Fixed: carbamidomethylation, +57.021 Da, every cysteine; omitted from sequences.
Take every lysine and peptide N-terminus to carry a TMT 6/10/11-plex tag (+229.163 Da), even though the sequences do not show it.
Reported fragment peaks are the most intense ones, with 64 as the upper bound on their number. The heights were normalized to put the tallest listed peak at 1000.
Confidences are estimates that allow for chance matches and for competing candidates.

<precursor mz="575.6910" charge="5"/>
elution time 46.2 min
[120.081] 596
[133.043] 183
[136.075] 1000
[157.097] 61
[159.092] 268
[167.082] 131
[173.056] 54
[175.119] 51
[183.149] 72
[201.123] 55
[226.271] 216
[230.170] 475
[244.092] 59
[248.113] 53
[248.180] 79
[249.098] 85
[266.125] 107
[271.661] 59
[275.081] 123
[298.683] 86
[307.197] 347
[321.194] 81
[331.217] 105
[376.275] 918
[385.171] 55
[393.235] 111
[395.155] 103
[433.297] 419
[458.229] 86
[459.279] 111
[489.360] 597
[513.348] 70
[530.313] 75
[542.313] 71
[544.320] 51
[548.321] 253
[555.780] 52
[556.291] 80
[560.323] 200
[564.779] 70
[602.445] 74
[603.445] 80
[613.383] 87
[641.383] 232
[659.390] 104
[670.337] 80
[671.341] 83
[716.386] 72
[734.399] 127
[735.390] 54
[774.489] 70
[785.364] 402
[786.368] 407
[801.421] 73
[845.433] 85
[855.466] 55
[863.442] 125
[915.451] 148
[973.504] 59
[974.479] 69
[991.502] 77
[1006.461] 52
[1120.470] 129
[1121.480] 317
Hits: unknown

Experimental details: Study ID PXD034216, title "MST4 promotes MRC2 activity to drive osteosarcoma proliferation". Species of origin: Homo sapiens. Conditions of this sample: strain: SaOS-2; material: osteosarcoma cells; tmt mix: MST4 overexpression and empty vector control, three replicates each. Protein digestion was performed with trypsin. Instrument used: Orbitrap Fusion. Fragmentation used: HCD.